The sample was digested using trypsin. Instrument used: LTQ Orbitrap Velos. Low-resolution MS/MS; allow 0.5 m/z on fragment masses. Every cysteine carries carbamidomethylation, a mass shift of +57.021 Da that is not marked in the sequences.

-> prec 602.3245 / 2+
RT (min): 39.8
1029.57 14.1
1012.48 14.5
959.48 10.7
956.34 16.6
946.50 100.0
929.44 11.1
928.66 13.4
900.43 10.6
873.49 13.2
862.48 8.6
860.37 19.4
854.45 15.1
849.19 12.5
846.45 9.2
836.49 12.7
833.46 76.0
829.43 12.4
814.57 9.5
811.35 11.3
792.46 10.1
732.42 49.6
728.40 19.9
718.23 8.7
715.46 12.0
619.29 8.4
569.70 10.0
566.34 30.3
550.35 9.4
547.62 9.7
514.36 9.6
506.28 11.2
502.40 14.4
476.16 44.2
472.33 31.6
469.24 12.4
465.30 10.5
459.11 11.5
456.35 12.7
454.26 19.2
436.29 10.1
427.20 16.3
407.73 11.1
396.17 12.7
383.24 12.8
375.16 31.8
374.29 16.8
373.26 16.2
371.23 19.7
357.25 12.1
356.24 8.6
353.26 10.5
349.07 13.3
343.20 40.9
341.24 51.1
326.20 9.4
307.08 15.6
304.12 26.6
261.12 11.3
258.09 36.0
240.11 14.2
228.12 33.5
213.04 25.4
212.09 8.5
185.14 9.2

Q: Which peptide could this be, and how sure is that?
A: SAVLTQQTAER
Match confidence: 0.99

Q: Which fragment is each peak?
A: y2+ = 304.12, y3+ = 375.16, y4+ = 476.16, y6+ = 732.42, y7+ = 833.46, y8+ = 946.50, b3+ = 258.09, b4+ = 371.23, b5+ = 472.33, b7+ = 728.40, b8+ = 829.43, b9+ = 900.43, b10+ = 1029.57, b3-H2O+ = 240.11, b4-H2O+ = 353.26, b5-H2O+ = 454.26, b8-H2O+ = 811.35, b10-NH3+ = 1012.48, a4+ = 343.20